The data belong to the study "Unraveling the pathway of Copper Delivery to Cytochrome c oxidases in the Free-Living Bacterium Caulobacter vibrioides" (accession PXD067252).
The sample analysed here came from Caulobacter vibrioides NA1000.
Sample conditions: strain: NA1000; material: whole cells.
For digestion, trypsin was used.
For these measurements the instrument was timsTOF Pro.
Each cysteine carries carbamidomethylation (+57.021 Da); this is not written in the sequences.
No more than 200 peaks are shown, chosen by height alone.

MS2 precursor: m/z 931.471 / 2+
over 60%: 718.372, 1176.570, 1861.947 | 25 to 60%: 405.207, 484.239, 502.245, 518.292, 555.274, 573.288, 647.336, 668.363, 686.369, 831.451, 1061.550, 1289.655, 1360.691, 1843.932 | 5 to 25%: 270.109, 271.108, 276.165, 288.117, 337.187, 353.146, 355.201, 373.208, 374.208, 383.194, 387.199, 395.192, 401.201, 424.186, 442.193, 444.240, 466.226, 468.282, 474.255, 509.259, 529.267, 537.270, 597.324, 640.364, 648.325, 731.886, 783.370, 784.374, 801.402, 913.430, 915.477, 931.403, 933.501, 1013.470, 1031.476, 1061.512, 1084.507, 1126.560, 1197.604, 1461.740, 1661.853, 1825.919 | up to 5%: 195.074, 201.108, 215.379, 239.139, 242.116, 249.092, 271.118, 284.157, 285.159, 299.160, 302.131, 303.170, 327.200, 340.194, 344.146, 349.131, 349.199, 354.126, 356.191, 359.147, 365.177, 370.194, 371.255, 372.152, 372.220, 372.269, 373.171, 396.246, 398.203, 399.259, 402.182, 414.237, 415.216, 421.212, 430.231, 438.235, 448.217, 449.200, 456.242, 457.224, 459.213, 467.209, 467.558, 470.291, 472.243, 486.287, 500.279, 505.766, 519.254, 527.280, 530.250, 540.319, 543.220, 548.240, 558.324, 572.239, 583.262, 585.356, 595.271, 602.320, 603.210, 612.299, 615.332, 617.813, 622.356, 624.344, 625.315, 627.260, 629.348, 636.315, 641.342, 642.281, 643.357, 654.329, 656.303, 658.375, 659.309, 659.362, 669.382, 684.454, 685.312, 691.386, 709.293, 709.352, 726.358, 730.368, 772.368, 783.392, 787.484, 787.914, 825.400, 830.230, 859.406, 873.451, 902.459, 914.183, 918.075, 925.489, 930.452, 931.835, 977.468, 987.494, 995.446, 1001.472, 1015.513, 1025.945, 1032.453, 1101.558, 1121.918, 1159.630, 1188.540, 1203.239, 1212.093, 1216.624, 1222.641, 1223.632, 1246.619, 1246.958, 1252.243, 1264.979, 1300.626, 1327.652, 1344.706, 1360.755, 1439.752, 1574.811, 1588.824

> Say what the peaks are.
276.165 → y2 +TR
405.207 → y3 +E
518.292 → y4 +I
647.336 → y5 +E
718.372 → y6 +A
831.451 → y7 +L
1061.550 → y9 +ET
1176.570 → y10 +D
1289.655 → y11 +L
1360.691 → y12 +A
1461.740 → y13 +T
1574.811 → y14 +L
787.914 → y14 2+
1661.853 → y15 +S
288.117 → b3 +EAS
401.201 → b4 +L
502.245 → b5 +T
573.288 → b6 +A
686.369 → b7 +L
801.402 → b8 +D
1031.476 → b10 +ET
387.199 → y3-H2O
500.279 → y4-H2O
915.477 → y8-NH3
636.315 → y11-H2O 2+
270.109 → b3-H2O
383.194 → b4-H2O
484.239 → b5-H2O
555.274 → b6-H2O
668.363 → b7-H2O
783.392 → b8-H2O
1013.470 → b10-H2O
1126.560 → b11-H2O
1197.604 → b12-H2O
373.208 → a4
474.255 → a5
658.375 → a7
399.259 → LTAL internal
415.216 → ETLA internal

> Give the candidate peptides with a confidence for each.
EASLTALDETLAEIETR [99%]

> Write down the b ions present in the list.
b3, b4, b5, b6, b7, b8 and b10.